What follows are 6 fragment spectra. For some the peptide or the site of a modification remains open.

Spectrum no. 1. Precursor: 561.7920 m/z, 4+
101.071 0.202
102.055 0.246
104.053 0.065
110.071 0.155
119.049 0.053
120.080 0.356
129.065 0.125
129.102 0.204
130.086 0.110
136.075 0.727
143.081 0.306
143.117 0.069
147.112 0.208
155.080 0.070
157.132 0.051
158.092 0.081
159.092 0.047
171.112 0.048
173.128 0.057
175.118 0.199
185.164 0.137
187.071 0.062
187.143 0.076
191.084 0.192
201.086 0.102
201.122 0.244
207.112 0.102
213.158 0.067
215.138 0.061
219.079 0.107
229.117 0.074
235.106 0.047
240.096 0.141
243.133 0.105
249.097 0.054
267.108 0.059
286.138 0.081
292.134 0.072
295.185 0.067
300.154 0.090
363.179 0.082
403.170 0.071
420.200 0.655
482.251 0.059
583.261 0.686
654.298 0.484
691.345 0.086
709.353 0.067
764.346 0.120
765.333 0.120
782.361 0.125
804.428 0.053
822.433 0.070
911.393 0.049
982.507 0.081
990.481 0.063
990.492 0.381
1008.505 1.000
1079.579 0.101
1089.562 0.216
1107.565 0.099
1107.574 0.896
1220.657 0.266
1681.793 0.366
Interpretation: EHGK(+57.02)TVIGEVLLEQAYGGMR
Estimated confidence: favoured, 70%
Assignments: 101.071: immonium Q, 102.055: a1, 104.053: immonium M, 110.071: immonium H, 136.075: immonium Y, 143.117: internal-IG-CO, 158.092: y1-NH3, 171.112: internal-IG, 173.128: internal-TV-CO, 175.118: y1, 185.164: internal-VI-CO, 187.071: internal-GE, 201.122: internal-TV, 207.112: internal-AY-CO, 213.158: internal-VI, 215.138: internal-LE-CO, 229.117: internal-EV, 235.106: internal-AY, 243.133: internal-LE, 249.097: b2-H2O, 267.108: b2, 286.138: internal-GEV, 292.134: y5^2, 300.154: internal-IGE, 363.179: y3, 403.170: y4-NH3, 420.200: y4, 583.261: y5, 654.298: y6, 691.345: b6-H2O, 709.353: b6, 765.333: y7-NH3, 782.361: y7, 804.428: b7-H2O, 822.433: b7, 911.393: y8, 990.492: b9-H2O, 1008.505: b9, 1079.579: a10, 1089.562: b10-H2O, 1107.574: b10, 1220.657: b11

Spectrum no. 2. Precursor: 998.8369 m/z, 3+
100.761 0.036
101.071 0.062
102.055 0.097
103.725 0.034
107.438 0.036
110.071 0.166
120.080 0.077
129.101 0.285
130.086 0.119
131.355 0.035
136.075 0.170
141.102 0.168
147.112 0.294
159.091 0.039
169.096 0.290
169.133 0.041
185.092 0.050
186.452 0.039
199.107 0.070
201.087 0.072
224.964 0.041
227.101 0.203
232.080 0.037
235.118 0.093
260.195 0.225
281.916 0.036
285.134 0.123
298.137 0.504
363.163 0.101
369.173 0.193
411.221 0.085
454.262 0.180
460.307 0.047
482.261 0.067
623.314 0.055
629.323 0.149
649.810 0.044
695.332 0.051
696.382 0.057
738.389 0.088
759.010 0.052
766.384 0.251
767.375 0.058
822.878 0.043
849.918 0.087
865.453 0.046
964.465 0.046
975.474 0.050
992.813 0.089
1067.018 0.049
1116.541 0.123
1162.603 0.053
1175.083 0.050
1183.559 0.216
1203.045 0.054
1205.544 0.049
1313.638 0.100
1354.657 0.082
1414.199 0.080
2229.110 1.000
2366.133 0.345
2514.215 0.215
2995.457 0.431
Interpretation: APEALFHPSVLGLESAGIDETTYNSILK + a sodium ion in place of a proton (+21.982 Da) (site open)
Estimated confidence: uncertain, 40%
Assignments: 102.055: immonium E, 110.071: immonium H, 120.080: immonium F, 129.101: y1-H2O, 130.086: y1-NH3, 136.075: immonium Y, 141.102: a2, 147.112: y1, 169.096: b2, 185.092: internal-PS, 199.107: internal-PE-CO, 201.087: internal-EA, 227.101: internal-PE, 235.118: internal-HP, 260.195: y2, 285.134: internal-FH, 298.137: b3, 369.173: b4, 411.221: y7-NH3^2, 454.262: a5, 460.307: y4, 482.261: b5, 629.323: b6, 738.389: a7, 766.384: b7, 767.375: y14^2, 822.878: y15-H2O^2, 964.465: y18-H2O^2, 992.813: precursor-H2O^3, 1162.603: b11, 1175.083: y22-NH3^2, 1205.544: y10, 1313.638: y24^2, 2229.110: y21, 2366.133: y22

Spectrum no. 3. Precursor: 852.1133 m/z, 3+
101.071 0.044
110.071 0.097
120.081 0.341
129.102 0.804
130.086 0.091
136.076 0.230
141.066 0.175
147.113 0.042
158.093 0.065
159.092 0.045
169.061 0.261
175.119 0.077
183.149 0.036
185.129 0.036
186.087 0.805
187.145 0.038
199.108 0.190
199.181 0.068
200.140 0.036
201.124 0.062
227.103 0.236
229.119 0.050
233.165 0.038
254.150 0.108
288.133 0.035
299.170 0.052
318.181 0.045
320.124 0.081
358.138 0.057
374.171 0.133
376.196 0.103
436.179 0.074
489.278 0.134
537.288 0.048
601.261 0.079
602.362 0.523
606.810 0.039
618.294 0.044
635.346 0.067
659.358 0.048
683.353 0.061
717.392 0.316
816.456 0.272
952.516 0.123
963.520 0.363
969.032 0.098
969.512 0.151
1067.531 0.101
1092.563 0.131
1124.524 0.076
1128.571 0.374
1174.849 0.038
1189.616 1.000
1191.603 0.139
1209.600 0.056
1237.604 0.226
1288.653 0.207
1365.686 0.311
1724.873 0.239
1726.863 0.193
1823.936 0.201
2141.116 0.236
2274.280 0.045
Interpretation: none found

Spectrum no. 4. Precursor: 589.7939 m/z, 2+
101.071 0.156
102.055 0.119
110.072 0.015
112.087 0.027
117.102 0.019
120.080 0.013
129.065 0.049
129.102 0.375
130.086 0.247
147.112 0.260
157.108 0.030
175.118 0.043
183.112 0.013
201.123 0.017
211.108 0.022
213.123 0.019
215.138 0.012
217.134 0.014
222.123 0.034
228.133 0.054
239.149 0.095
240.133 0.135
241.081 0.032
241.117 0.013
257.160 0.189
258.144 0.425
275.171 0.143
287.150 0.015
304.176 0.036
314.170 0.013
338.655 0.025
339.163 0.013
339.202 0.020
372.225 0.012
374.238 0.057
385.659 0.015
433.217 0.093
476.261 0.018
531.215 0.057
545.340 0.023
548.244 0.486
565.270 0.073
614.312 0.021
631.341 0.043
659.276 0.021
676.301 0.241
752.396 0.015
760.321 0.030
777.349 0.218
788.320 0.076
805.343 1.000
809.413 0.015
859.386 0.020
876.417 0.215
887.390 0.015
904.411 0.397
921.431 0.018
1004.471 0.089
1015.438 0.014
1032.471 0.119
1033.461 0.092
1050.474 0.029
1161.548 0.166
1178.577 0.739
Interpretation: unknown

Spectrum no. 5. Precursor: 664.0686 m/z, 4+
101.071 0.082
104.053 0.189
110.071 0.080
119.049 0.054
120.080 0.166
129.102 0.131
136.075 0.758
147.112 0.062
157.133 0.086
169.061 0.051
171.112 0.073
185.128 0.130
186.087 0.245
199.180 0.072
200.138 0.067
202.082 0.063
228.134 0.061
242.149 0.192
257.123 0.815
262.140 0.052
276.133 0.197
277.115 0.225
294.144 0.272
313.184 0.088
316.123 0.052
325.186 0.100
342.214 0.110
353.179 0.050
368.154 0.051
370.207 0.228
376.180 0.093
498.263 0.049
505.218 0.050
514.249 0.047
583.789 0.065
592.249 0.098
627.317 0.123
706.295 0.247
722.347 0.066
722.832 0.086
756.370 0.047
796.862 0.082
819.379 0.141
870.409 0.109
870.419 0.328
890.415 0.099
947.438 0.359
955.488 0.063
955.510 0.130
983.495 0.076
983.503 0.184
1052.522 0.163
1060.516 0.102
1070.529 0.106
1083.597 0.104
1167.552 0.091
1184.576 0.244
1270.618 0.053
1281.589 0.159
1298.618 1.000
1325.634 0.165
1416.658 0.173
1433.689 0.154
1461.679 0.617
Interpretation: YRGHLQ(+0.98)NISNNYMIGAINSENDK at M+1
Estimated confidence: uncertain, 55%
Lower-ranked matches: YRGHLQN(+0.98)ISNNYMIGAINSENDK at M+1 (outside chance, 30%)
Assignments (top candidate): 104.053: immonium M, 110.071: immonium H, 129.102: y1-H2O, 136.075: immonium Y, 147.112: y1, 157.133: internal-AI-CO, 171.112: internal-IG, 185.128: internal-AI, 200.138: internal-NI-CO, 202.082: internal-SN, 228.134: internal-NI, 242.149: internal-IGA, 262.140: y2, 316.123: internal-SNN, 376.180: y3, 505.218: y4, 514.249: b4, 583.789: b10-H2O^2, 592.249: y5, 706.295: y6, 722.347: b12-H2O^2, 722.832: b12-NH3^2, 756.370: b6, 796.862: b13^2, 819.379: y7, 870.419: b7, 890.415: y8, 947.438: y9, 955.510: a8, 983.503: b8, 1052.522: b9-H2O, 1060.516: y10, 1070.529: b9, 1167.552: b10-NH3, 1184.576: b10, 1270.618: a11, 1281.589: b11-NH3, 1298.618: b11, 1433.689: a12, 1461.679: b12

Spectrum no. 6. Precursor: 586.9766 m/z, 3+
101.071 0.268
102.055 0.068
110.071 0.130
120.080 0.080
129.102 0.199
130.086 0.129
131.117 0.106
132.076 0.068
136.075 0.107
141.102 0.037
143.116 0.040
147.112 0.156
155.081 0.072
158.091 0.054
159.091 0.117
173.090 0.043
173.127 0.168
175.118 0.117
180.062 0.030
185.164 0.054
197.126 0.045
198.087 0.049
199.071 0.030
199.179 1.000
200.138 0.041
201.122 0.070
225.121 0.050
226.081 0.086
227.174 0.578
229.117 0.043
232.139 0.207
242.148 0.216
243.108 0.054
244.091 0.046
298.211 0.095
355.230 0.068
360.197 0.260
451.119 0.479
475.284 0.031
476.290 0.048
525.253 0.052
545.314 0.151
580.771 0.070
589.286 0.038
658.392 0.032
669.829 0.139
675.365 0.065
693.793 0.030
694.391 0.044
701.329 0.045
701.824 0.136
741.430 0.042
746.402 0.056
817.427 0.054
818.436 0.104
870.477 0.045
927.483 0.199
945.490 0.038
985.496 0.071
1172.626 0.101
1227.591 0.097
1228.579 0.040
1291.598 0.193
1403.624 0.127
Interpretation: LLIQNQDEM(+15.99)LK(+57.02)QGR
Estimated confidence: probable, 90%
Modifications: oxidation on M9 and carbamidomethylation on K11
Precursor error: -0.8 ppm
Assignments: 101.071: immonium Q, 102.055: immonium E, 158.091: y1-NH3, 175.118: y1, 199.179: a2, 227.174: b2, 232.139: y2, 355.230: internal-LIQ, 360.197: y3, 525.253: y8^2, 545.314: y4, 580.771: y9-NH3^2, 589.286: y9^2, 658.392: y5, 701.329: y11-H2O^2, 701.824: y11-NH3^2, 741.430: y6-CH4SO, 870.477: y7-CH4SO, 985.496: y8-CH4SO, 1291.598: y10

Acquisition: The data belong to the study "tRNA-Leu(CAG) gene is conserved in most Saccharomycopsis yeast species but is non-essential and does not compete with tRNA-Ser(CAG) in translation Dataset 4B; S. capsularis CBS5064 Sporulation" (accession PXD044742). organism=Saccharomycopsis capsularis. The study asks whether the conserved tRNA-Leu(CAG) gene of Saccharomycopsis yeasts causes CUG codons to be read as leucine as well as serine, particularly in meiosis and sporulation genes. This dataset holds shotgun proteomics of sporulating Saccharomycopsis capsularis strain CBS 5064 cultures, searched for CUG-site amino acid identity. Cells scraped from sporulation plates; PreOmics iST lysis, reduction, alkylation, LysC/trypsin digestion, with or without iST fractionation; C18 nanoLC (60 or 180 min) on Q Exactive, data-dependent top-12 HCD. Protease: trypsin. Spectra from Q Exactive. Peaks come from MaxQuant's processed lists, in which most multiply charged fragments are given as 1+.